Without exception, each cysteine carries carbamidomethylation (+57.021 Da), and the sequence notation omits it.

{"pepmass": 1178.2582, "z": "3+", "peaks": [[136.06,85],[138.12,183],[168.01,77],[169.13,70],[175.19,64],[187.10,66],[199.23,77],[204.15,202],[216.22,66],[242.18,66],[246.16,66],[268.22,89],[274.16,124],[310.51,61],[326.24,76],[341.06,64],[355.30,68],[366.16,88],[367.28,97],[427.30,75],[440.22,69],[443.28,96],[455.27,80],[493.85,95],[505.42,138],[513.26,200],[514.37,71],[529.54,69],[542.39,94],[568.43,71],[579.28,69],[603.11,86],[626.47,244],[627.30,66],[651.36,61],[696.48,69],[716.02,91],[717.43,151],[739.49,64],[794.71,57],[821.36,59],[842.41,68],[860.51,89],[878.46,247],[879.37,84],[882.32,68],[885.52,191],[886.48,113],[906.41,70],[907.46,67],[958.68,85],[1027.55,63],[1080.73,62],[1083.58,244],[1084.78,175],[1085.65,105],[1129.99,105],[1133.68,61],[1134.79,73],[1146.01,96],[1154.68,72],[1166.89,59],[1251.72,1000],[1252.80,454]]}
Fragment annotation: 175.19 = y(1) +R | 246.16 = y(2) +A | 505.42 = y(5) +STA | 717.43 = y(7) +PD | 885.52 = y(9) +PA | 443.28 = y(9)^2 | 493.85 = y(10)^2 +T | 1083.58 = y(11) +P | 542.39 = y(11)^2 | 1154.68 = y(12) +A | 1251.72 = y(13) +P | 626.47 = y(13)^2 | 739.49 = y(15)^2 +LL | 696.48 = b(7) | 651.36 = b(12)^2 | 716.02 = b(13)^2 +E | 878.46 = b(9)-H3PO4 | 367.28 = a(4) | 1146.01 = p-H3PO4^3 | 879.37 = b(9)-H3PO4 13C | 886.48 = y(9) 13C | 1252.80 = y(13) 13C
Suggested sequence: HGLSSVDS[Phospho]LPLDELPSTVQLLPAPTPAPDSTAAR
Estimated probability: 0.60
Other candidates: HGLS[Phospho]SVDSLPLDELPSTVQLLPAPTPAPDSTAAR (0.20); HGLSS[Phospho]VDSLPLDELPSTVQLLPAPTPAPDSTAAR (0.15)
From protein: Proline-rich transmembrane protein 3 (PRRT3, Q5FWE3)
Position in protein: 921-954
Measured neutral mass: 3531.753 Da

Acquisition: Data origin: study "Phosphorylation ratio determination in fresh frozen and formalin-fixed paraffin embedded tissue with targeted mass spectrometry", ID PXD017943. This one is from Homo sapiens. Conditions of this sample: material: fresh frozen brain tissue; clinical group: glioblastoma multiforme. Tandem mass spectra were obtained on Orbitrap Fusion Lumos. The fragment scans are low resolution (about ±0.5 m/z).